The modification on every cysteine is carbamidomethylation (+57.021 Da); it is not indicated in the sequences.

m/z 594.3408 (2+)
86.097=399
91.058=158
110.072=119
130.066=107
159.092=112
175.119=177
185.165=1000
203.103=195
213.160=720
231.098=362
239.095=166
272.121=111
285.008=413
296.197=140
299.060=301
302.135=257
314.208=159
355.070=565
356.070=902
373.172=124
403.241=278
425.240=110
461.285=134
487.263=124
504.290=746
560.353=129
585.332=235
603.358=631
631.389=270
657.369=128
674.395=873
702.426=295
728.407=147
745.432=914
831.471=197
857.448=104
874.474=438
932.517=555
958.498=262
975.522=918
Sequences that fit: {"VLTEAAVTGK[Carbamyl]R": 0.90}
Modified residues: carbamylation on K10
Chemical formula: C50H90N16O17
Calculated mass: 1186.6670 Da
Mass error: +0.1 ppm
Intensity explained: 66%
Bonds covered: 8 of 10
Protein: DNA-directed RNA polymerase subunit beta' (rpoC, Q9HWC9)
Position in protein: 1331-1341
Protein's organism: Pseudomonas aeruginosa
Precursor neutral mass: 1186.667 Da
Residues whose order the peaks leave open: V1-L2, G9-K10
Identified fragments: 86.10 -> immonium L/I, 175.12 -> y1, 185.17 -> a2, 203.10 -> int(TE-CO), 213.16 -> b2, 231.10 -> int(TE), 296.20 -> b3-H2O, 302.14 -> int(TEA), 314.21 -> b3, 373.17 -> int(TEAA), 403.24 -> y3, 425.24 -> b4-H2O, 487.26 -> y4-NH3, 504.29 -> y4, 603.36 -> y5, 657.37 -> y6-NH3, 674.40 -> y6, 728.41 -> y7-NH3, 745.43 -> y7, 857.45 -> y8-NH3, 874.47 -> y8, 958.50 -> y9-NH3, 975.52 -> y9

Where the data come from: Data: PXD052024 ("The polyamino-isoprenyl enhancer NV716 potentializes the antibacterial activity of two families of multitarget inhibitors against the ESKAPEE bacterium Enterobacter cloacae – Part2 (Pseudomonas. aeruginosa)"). The analysed material came from Pseudomonas aeruginosa BWHPSA046. The proteins were cleaved with trypsin. Acquired on Q Exactive Plus. These are deconvoluted peaks, so an ion of higher charge, the precursor included, can appear at its 1+ m/z.